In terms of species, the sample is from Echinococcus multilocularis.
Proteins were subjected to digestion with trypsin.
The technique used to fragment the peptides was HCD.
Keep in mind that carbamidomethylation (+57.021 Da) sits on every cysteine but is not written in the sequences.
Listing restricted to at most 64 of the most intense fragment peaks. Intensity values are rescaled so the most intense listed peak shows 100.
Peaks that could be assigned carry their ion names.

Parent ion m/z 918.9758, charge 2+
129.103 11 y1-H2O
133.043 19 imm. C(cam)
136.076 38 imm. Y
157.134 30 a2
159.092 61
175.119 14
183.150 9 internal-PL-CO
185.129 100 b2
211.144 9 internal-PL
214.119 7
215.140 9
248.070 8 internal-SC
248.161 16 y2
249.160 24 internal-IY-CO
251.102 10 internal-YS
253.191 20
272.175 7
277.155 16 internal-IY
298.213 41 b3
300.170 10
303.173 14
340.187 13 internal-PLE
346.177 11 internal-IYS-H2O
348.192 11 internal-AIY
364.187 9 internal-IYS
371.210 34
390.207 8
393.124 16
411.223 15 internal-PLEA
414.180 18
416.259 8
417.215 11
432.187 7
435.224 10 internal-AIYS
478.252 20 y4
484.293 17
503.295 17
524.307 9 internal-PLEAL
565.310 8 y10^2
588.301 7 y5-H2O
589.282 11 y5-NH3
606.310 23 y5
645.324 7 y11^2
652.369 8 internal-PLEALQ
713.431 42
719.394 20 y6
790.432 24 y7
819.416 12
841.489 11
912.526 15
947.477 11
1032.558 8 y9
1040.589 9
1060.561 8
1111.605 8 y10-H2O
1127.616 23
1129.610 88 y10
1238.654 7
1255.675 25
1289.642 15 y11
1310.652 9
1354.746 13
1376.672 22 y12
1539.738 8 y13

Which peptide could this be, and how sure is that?
IAIYSCPLEALQTETK
Confidence: 0.99

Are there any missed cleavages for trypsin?
No missed sites.